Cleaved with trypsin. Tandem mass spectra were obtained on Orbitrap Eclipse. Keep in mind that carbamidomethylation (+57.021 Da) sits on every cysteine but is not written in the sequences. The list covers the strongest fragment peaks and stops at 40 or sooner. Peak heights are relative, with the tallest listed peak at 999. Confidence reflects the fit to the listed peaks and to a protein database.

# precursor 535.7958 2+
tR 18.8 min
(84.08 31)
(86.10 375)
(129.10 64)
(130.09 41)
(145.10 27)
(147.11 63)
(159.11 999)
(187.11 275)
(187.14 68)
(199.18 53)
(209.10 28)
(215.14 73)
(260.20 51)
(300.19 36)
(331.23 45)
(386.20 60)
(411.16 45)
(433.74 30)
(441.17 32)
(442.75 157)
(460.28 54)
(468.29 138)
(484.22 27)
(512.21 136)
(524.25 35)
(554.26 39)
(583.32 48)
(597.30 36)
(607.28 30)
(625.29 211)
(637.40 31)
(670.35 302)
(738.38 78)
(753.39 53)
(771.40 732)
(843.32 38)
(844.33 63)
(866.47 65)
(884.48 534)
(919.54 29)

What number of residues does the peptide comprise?
The peptide is 10 residues long.

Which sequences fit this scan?
1. SVITSDHALK (0.99)

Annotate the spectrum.
84.08: immonium K-NH3
86.10: immonium L/I
129.10: y1-H2O
130.09: y1-NH3
147.11: y1
159.11: a2
187.11: b2
187.14: internal-IT-CO
209.10: internal-HA
215.14: internal-IT
260.20: y2
300.19: b3
331.23: y3
386.20: y7^2
411.16: internal-SDHA
433.74: y8-H2O^2
441.17: internal-TSDH
442.75: y8^2
468.29: y4
583.32: y5
670.35: y6
753.39: y7-H2O
771.40: y7
866.47: y8-H2O
884.48: y8

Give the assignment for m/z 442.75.
m/z 442.75 is y8^2: the last 8 residues (ITSDHALK), charge 2+.

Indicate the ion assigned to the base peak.
For m/z 159.11, the assignment is a2: the first 2 residues (SV), charge 1+, minus CO.

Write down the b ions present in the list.
b2 and b3.

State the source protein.
dihydrolipoyl dehydrogenase (KIW84_040884, A0A9D4X8H0, Pisum sativum), residues 237 to 246.